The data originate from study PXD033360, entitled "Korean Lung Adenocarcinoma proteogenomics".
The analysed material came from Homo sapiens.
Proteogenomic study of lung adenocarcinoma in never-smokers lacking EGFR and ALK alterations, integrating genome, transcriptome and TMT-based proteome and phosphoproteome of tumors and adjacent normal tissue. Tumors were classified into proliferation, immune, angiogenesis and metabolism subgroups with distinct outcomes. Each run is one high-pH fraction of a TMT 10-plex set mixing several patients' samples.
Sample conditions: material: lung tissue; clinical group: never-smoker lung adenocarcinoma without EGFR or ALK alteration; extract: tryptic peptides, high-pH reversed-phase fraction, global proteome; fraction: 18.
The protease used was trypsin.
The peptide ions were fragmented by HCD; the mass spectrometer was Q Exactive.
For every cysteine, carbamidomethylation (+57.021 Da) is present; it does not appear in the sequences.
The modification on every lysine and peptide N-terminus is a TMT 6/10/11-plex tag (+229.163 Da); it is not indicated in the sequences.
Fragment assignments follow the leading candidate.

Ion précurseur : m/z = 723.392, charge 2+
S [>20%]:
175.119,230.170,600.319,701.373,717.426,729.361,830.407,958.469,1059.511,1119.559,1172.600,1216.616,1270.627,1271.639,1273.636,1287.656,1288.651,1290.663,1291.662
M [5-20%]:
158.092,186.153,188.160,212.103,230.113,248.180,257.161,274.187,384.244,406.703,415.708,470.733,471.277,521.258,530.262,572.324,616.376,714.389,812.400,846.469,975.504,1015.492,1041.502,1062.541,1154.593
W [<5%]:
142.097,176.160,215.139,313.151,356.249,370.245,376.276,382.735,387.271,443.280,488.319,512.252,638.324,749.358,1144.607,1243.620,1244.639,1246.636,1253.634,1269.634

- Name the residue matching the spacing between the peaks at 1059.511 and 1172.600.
  The gap equals 113.089 and corresponds to leucine or isoleucine (L/I), which has a residue mass of 113.084.

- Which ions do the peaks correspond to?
  175.12 y_1 +R; 274.19 y_2 +V; 387.27 y_3 +L; 488.32 y_4 +T; 616.38 y_5 +Q; 717.43 y_6 +T; 846.47 y_7 +E; 975.50 y_8 +E; 1062.54 y_9 +S; 1119.56 y_10 +G; 384.24 b_2 +PG; 471.28 b_3 +S; 600.32 b_4 +E; 729.36 b_5 +E; 830.41 b_6 +T; 958.47 b_7 +Q; 1059.51 b_8 +T; 1172.60 b_9 +L; 158.09 y_1-NH3; 257.16 y_2-NH3; 370.25 y_3-NH3; 812.40 b_6-H2O; 1041.50 b_8-H2O; 1154.59 b_9-H2O; 356.25 a_2; 443.28 a_3; 572.32 a_4; 1144.61 a_9; 714.39 prec-H2O 2+; 230.17 tag ion

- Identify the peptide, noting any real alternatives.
  PGSEETQTLVR
Estimated probability: 99%

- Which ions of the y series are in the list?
  y1, y2, y3, y4, y5, y6, y7, y8, y9 and y10.

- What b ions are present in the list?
  b2, b3, b4, b5, b6, b7, b8 and b9.